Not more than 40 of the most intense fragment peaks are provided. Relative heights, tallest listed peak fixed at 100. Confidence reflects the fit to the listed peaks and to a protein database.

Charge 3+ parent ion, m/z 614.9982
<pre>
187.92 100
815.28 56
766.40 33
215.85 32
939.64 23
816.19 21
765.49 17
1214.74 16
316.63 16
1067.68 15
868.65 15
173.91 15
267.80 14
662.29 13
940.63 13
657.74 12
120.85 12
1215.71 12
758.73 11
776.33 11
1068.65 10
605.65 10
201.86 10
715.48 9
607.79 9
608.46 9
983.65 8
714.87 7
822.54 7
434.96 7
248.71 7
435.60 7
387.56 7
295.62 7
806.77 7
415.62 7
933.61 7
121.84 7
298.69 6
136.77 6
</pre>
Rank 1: TIVTDVFQGSMRIFTK (prob. 90%)
PTMs: none
Theoretical neutral mass: 1841.9710 Da
Precursor error: +1.0 ppm
Share of listed intensity explained: 33%
Cleavages seen: 7 of 15
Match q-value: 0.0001
From protein: Ubiquitin carboxyl-terminal hydrolase 39 (USP39, Q53GS9)
Observed mass: 1841.973 Da
Fragment ions:
m/z 607.79: y10^2
m/z 657.74: y11^2
m/z 714.87: y12^2
m/z 765.49: y13^2
m/z 776.33: b7
m/z 815.28: y14^2
m/z 939.64: y8
m/z 940.63: y8 13C
m/z 1067.68: y9
m/z 1068.65: y9 13C
m/z 1214.74: y10
m/z 1215.71: y10 13C

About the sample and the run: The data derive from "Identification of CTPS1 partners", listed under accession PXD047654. The sample derives from Homo sapiens. The study asks which proteins associate with the CTP synthetase CTPS1. GFP-tagged CTPS1 or GFP alone was stably expressed in CTPS1-knockout HEK293T cells and pulled down with anti-GFP beads for interactor identification by LC-MS/MS, with four independent samples per bait. Sample conditions: strain: HEK293T; material: cells; extract: GFP-Trap immunoprecipitate, on-bead tryptic digest. The peptides result from digestion with trypsin. Fragmentation by HCD; spectra measured on Orbitrap Fusion. Fragment masses are of low resolution, good to about 0.5 m/z.